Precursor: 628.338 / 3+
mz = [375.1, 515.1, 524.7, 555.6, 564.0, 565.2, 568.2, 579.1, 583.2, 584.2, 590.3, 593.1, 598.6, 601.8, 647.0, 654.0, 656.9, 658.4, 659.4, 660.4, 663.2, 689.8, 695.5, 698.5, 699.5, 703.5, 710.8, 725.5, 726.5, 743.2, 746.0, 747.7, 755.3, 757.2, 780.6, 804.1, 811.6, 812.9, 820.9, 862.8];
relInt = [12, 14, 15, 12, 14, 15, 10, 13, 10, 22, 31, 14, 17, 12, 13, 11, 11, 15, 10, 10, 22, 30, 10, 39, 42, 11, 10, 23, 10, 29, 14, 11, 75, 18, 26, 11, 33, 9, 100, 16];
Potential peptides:
- DKMLAVVC[Carbamidomethyl]GALVRAHATA 0.99
Matched intensity: 49%; Bonds covered: 10 of 17; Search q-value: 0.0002; Protein's organism: Schizosaccharomyces pombe
Labelled peaks:
375.1	b3
564.0	y11^2+
590.3	y17^3+
658.4	b6
663.2	y13^2+
698.5	y14^2+
725.5	y7
726.5	y7 isotope
743.2	b14^2+
755.3	y15^2+
811.6	b15^2+
820.9	y16^2+

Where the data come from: Sample source (organism): Schizosaccharomyces pombe OY26. Conditions of this sample: strain: oy26; material: whole cell lysate; extract: in-gel digest with AspN. The proteins were cleaved with Asp-N. The peptide ions were fragmented by CID; the mass spectrometer was LTQ Orbitrap Elite. The fragment scans are low resolution (about ±0.5 m/z).